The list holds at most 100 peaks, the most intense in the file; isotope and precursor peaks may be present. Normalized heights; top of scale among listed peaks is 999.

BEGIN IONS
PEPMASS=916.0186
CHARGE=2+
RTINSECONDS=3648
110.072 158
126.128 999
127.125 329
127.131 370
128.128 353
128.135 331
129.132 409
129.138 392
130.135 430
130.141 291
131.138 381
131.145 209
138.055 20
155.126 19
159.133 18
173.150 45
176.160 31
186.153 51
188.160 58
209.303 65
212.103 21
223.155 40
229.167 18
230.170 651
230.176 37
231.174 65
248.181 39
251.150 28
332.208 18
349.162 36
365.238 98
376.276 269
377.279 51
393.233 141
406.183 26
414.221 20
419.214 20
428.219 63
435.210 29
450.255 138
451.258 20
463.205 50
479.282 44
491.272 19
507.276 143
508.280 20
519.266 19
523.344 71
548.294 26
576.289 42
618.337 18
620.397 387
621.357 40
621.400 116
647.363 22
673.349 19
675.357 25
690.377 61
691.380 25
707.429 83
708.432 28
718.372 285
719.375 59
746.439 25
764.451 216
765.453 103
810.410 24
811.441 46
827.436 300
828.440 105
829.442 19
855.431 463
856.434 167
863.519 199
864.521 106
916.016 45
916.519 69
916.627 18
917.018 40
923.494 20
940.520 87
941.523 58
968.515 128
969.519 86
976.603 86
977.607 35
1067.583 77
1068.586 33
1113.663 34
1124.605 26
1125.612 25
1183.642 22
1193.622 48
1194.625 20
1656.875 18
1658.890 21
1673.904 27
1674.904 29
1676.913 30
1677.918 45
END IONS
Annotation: 376.276 is y1, 523.344 is y2, 620.397 is y3, 707.429 is y4, 764.451 is y5, 863.519 is y6, 976.603 is y7, 1113.663 is y8, 393.233 is b1, 450.255 is b2, 507.276 is b3, 718.372 is b5, 855.431 is b6, 428.219 is b6 2+, 968.515 is b7, 1067.583 is b8, 1124.605 is b9, 746.439 is y5-H2O, 419.214 is b6-H2O 2+, 1193.622 is b10-H2O, 365.238 is a1, 479.282 is a3, 690.377 is a5, 827.436 is a6, 940.520 is a7, 916.016 is p 2+, 212.103 is int(PN), 223.155 is int(HI-CO), 251.150 is int(HI), 349.162 is int(PNH), 406.183 is int(GPNH), 618.337 is int(PNHIVG), 110.072 is imm. H, 230.170 is cleaved tag, 126.128 is reporter ion, 127.125 is reporter ion, 127.131 is reporter ion, 128.128 is reporter ion, 128.135 is reporter ion, 129.132 is reporter ion, 129.138 is reporter ion, 130.135 is reporter ion, 130.141 is reporter ion, 131.138 is reporter ion, 131.145 is reporter ion, 231.174 is cleaved tag 13C, 377.279 is y1 13C, 451.258 is b2 13C, 508.280 is b3 13C, 621.400 is y3 13C, 691.380 is a5 13C, 708.432 is y4 13C, 719.375 is b5 13C, 765.453 is y5 13C, 828.440 is a6 13C, 829.442 is a6 13C2, 856.434 is b6 13C, 864.521 is y6 13C, 916.519 is p 2+ 13C, 917.018 is p 2+ 13C2, 941.523 is a7 13C, 969.519 is b7 13C, 977.607 is y7 13C, 1068.586 is b8 13C, 1125.612 is b9 13C, 1194.625 is b10-H2O 13C
Top candidate: [TMT6plex]-YGGPNHIVGSPFK[TMT6plex]
Confidence: near certain
Modifications: a TMT 6/10/11-plex tag on the N-terminus and a TMT 6/10/11-plex tag on K13; Calculated mass: 1830.0194 Da; Precursor mass error: +1.8 ppm; Share of listed intensity explained: 91%; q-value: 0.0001; Taxon: Homo sapiens

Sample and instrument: Sample species: Homo sapiens. The protein sample was treated with trypsin for digestion. Data were collected with HCD fragmentation on Q Exactive HF.